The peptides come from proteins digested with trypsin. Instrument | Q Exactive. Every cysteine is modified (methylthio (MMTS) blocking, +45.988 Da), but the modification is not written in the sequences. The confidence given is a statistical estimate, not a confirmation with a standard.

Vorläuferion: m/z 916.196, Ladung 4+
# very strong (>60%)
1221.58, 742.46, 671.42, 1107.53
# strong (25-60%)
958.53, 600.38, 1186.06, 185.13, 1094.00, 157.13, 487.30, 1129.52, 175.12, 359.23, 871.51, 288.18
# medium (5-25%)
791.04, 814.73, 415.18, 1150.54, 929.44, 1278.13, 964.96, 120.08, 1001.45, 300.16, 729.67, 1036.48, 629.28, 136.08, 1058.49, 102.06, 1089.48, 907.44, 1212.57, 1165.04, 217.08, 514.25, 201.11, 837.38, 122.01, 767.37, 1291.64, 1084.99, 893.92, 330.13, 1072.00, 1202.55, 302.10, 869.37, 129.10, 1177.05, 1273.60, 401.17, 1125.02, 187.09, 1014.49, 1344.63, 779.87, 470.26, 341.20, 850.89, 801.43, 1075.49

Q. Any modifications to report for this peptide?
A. No, nothing to report.

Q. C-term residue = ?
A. R, that is, arginine.

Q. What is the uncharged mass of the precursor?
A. The calculation (m/z − 1.00728) × 4 returns 3660.755 Da.

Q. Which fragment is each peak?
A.
* 175.12 = y1
* 359.23 = y3
* 487.30 = y4
* 600.38 = y5
* 671.42 = y6
* 742.46 = y7
* 871.51 = y8
* 958.53 = y9
* 1107.53 = y10
* 1291.64 = y12
* 185.13 = b2
* 300.16 = b3
* 415.18 = b4
* 514.25 = b5
* 629.28 = b6
* 1036.48 = b20(2+)
* 1094.00 = b21(2+)
* 729.67 = b21(3+)
* 1150.54 = b22(2+)
* 767.37 = b22(3+)
* 1186.06 = b23(2+)
* 791.04 = b23(3+)
* 1221.58 = b24(2+)
* 814.73 = b24(3+)
* 1278.13 = b25(2+)
* 1273.60 = y25-H2O(2+)
* 1084.99 = b21-H2O(2+)
* 1177.05 = b23-H2O(2+)
* 1212.57 = b24-H2O(2+)
* 157.13 = a2
* 217.08 = internal-SE
* 302.10 = internal-ADD
* 470.26 = internal-LEQV
* 102.06 = imm(E)

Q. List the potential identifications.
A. LADDVDLEQVANETHGHVGADLAALCSEAALQAIR (confidence 99%)

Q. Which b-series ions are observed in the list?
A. b2, b3, b4, b5, b6, b20, b21, b22, b23, b24 and b25.

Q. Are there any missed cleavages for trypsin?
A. The peptide contains none.